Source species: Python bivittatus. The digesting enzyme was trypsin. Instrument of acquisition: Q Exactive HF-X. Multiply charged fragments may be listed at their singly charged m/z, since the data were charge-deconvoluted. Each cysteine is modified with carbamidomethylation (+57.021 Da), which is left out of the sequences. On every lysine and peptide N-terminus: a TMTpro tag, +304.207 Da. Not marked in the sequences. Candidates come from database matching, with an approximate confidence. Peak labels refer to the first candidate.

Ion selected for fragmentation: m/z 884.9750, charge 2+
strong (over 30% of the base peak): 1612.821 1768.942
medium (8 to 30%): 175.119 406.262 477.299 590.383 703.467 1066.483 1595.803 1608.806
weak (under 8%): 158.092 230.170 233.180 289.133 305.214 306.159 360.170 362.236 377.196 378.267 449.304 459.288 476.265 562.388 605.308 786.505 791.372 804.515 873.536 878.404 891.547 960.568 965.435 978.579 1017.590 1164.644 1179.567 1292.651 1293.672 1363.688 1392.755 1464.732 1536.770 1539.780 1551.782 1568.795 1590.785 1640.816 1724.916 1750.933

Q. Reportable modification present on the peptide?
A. No, none to report.

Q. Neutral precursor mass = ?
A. Neutral mass: 1767.935 Da; formula: (m/z − 1.00728) × 2.

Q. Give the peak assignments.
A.
y1: 175.119
y2: 306.159
y3: 377.196
y4: 476.265
y5: 605.308
y7: 791.372
y8: 878.404
y9: 965.435
y10: 1066.483
y11: 1179.567
y12: 1292.651
y13: 1363.688
b1: 406.262
b2: 477.299
b3: 590.383
b4: 703.467
b5: 804.515
b6: 891.547
b7: 978.579
b9: 1164.644
b11: 1392.755
y1-NH3: 158.092
y2-NH3: 289.133
y3-NH3: 360.170
b2-H2O: 459.288
b5-H2O: 786.505
b6-H2O: 873.536
b7-H2O: 960.568
b8-H2O: 1017.590
a1: 378.267
a2: 449.304
a3: 562.388
precursor: 1768.942
intact tag: 305.214

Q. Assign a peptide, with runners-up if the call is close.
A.
  TALLTSSGEEVAMR (99%)

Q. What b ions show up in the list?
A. b1, b2, b3, b4, b5, b6, b7, b9 and b11.

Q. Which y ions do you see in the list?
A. y1, y2, y3, y4, y5, y7, y8, y9, y10, y11, y12 and y13.